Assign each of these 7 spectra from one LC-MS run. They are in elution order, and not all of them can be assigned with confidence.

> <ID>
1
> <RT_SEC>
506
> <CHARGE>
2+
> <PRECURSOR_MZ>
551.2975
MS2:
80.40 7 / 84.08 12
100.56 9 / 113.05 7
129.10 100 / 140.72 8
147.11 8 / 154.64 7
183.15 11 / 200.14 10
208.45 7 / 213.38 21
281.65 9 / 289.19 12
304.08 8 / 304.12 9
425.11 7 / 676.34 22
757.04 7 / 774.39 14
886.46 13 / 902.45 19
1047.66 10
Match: AKQEQVEAAK
Certainty: very likely
Elemental formula: C46H80N14O17 | Theoretical neutral mass: 1100.5826 Da | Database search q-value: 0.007 | Residues the ladder does not order: A1-K2, E4-E7
Interpreted peaks: 147.11 = y1 | 289.19 = y3 | 774.39 = y7 | 902.45 = y8 | 200.14 = b2 | 129.10 = y1-H2O | 84.08 = Imm-K-NH3

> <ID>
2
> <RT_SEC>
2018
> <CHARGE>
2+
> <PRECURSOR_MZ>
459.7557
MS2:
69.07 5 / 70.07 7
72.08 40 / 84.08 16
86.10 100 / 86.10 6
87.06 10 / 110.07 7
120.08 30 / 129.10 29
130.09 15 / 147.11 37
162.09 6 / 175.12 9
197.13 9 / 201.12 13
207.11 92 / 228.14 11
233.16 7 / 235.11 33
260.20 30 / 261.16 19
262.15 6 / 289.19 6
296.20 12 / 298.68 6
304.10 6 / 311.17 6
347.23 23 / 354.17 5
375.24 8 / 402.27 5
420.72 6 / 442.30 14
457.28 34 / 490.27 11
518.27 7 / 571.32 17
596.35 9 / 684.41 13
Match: SFINPVNK
Certainty: very likely
Elemental formula: C42H67N11O12 | Theoretical neutral mass: 917.4971 Da | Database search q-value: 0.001 | Residues the ladder does not order: S1-F2, P5-V6
Interpreted peaks: 147.11 = y1 | 261.16 = y2 | 457.28 = y4 | 571.32 = y5 | 684.41 = y6 | 235.11 = b2 | 129.10 = y1-H2O | 130.09 = y1-NH3 | 207.11 = a2 | 197.13 = PV internal | 228.14 = IN internal | 311.17 = NPV internal | 70.07 = Imm-P | 72.08 = Imm-V | 84.08 = Imm-K-NH3 | 86.10 = Imm-L/I | 87.06 = Imm-N | 120.08 = Imm-F

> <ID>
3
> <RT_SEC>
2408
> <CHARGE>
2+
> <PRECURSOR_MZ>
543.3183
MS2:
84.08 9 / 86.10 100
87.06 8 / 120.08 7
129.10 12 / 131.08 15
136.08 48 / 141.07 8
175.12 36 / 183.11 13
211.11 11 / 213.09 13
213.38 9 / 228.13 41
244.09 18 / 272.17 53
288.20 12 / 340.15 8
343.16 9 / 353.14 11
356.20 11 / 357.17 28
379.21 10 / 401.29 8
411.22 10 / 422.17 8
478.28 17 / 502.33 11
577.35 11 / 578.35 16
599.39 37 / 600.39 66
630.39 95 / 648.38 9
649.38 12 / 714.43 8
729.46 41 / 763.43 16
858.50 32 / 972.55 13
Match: unassigned

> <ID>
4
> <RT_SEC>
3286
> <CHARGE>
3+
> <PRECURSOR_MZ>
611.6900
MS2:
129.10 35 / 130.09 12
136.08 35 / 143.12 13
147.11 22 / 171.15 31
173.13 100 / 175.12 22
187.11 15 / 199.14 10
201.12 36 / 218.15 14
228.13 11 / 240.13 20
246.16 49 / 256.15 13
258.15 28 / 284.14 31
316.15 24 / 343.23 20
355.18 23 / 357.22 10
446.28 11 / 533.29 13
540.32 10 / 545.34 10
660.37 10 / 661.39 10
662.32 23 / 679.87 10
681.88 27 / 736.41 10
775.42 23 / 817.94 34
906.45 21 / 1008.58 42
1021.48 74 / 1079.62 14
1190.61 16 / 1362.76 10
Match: not identified

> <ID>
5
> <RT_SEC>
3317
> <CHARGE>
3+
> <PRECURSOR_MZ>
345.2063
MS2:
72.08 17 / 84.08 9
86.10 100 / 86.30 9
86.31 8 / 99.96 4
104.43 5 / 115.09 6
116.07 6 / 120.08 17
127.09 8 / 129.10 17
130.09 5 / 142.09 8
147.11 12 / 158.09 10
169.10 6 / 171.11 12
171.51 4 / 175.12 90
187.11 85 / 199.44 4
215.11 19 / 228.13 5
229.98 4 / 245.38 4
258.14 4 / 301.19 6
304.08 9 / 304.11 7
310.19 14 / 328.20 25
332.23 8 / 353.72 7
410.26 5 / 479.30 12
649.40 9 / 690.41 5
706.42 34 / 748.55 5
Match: DVLGGLFGKK
Certainty: very likely
Elemental formula: C48H80N12O13 | Theoretical neutral mass: 1032.5968 Da | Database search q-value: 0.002 | Residues the ladder does not order: D1-V2, G5-L6, G8-K9
Interpreted peaks: 147.11 = y1 | 332.23 = y3 | 479.30 = y4 | 649.40 = y6 | 706.42 = y7 | 353.72 = y7++ | 410.26 = y8++ | 129.10 = y1-H2O | 130.09 = y1-NH3 | 187.11 = a2 | 171.11 = LG internal | 228.13 = LGG internal | 72.08 = Imm-V | 84.08 = Imm-K-NH3 | 86.10 = Imm-L/I | 120.08 = Imm-F

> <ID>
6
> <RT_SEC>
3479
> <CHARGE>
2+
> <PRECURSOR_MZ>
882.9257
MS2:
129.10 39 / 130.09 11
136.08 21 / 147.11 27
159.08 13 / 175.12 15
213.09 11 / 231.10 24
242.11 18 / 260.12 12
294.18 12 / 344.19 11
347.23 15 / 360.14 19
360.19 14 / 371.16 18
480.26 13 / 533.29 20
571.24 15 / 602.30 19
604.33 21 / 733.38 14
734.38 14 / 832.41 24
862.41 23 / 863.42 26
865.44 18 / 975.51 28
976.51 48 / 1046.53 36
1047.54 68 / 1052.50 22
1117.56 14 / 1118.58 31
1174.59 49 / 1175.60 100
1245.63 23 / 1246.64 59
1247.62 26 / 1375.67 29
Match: LTQNQNSNGAWAWFK
Certainty: likely
Interpreted peaks: 147.11 = y1 | 294.18 = y2 | 480.26 = y3 | 865.44 = y7 | 129.10 = y1-H2O | 130.09 = y1-NH3

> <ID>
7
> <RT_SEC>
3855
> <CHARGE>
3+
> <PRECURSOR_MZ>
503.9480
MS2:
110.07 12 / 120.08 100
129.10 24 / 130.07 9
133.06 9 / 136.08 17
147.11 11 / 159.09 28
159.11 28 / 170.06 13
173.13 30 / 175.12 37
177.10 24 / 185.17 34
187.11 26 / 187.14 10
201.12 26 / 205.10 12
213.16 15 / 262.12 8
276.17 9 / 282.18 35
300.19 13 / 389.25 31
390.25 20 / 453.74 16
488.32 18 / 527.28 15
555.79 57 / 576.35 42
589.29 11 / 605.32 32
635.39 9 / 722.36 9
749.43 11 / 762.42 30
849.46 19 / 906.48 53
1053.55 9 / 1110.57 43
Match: no peptide assigned
A peptide near this m/z would explain some peaks: VSLVGFGSWSVSKR (3+, m/z 503.61): 175.12 = y1 | 187.11 = b2 | 300.19 = b3 | 390.25 = y3 | 576.35 = y5 | 762.42 = y6 | 849.46 = y7 | 906.48 = y8 | 1053.55 = y9 | 1110.57 = y10

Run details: organism=Maribacter sp. MAR_2009_72. Protease for the digest: trypsin. Precursors were fragmented using HCD; instrument: Q Exactive HF.